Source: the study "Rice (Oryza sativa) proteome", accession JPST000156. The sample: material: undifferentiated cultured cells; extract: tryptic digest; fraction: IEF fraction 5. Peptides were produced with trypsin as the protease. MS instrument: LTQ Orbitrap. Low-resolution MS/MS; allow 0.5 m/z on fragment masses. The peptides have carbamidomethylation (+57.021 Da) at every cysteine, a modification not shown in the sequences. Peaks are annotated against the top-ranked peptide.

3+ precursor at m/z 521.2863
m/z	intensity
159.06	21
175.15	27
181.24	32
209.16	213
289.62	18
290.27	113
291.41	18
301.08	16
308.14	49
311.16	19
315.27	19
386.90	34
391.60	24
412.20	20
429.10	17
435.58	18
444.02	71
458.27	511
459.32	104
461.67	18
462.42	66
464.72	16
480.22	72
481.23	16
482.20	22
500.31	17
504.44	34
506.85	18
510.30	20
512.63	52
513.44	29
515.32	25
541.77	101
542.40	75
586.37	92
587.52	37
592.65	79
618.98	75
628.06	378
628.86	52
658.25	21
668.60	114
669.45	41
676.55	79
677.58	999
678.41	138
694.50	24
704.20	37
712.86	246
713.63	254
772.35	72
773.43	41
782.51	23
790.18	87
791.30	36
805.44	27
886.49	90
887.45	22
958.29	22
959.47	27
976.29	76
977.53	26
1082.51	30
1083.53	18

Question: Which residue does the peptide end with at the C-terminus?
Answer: Arginine, written R.

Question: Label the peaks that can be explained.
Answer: 175.15 y1 +R, 458.27 y4 +PGE, 586.37 y5 +K, 886.49 y7 +NW, 444.02 y7 2+, 1082.51 y9 +PV, 541.77 y9 2+, 628.06 y11 2+ +AT, 677.58 y12 2+ +V, 712.86 y13 2+ +A, 209.16 b2 +HA, 308.14 b3 +V, 480.22 b5 +AT, 676.55 b7 +PV, 790.18 b8 +N, 694.50 b13 2+, 668.60 y12-H2O 2+, 290.27 b3-H2O, 159.06 immonium W, 459.32 y4 isotope, 481.23 b5 isotope, 587.52 y5 isotope, 791.30 b8 isotope, 887.45 y7 isotope, 1083.53 y9 isotope

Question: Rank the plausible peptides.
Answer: HAVATPVNWKPGER
Estimated probability: 99%
Next best: none

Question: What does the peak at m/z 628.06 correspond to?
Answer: m/z 628.06 corresponds to y11 2+, i.e. the last 11 residues (ATPVNWKPGER), charge 2+.